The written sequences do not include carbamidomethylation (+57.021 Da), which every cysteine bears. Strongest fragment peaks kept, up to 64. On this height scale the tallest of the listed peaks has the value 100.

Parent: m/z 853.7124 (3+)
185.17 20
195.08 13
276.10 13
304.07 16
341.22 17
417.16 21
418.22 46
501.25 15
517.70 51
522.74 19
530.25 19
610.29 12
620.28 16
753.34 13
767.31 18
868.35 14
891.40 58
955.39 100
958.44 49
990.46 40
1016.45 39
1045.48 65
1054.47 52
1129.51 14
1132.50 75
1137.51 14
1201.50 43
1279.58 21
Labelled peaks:
y8	955.39
y8-CH4SO	891.40
y9	1054.47
y3	418.22
y10	1201.50
y9-CH4SO	990.46
b8	1016.45
a2	185.17
y6	767.31
b3	341.22
y5	620.28
b4	501.25
b9	1129.51
y7	868.35
int QM[Oxidation]	276.10
Putative peptide: VLQCQEEELTQM[Oxidation]VSTM[Oxidation]SDGWR
Confidence: 0.99
Alternative assignments: none found
Chemical formula: C104H167N29O40S3
Monoisotopic mass: 2558.1087 Da
Error: +2.6 ppm
Matched intensity: 57%
Cleavages seen: 11 of 20
Source protein: BTB/POZ domain-containing protein KCTD17 (KCTD17, Q8N5Z5)
Residues: 139-159
Measured neutral mass: 2558.115 Da
Residues whose order the peaks leave open: V1-Q3, Q5-E8, T10-Q11, S17-D18, G19-R21
Probably mixed in: GSLGGGFSSGGFSGGSFSR, 2+, precursor 854.39. Ions: y6 610.29, y10 958.44, y11 1045.48, y12 1132.50, y13 1279.58

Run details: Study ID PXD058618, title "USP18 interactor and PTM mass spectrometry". The biological material was derived from Homo sapiens. HEK293T cells transfected with USP18 ± 6HF-ISG15; anti-FLAG IP, SDS-PAGE, USP18 band excised, in-gel trypsin digest, C18 desalting; Easy nLC 1200, EasySpray C18 45 min gradient, Q Exactive HF DDA top15 HCD. Sample details: strain: HEK293T; material: cells (immunoprecipitate gel band); extract: anti-FLAG immunoprecipitation. Peptides were generated by digestion with trypsin. MS instrument: Q Exactive HF | fragmentation: HCD.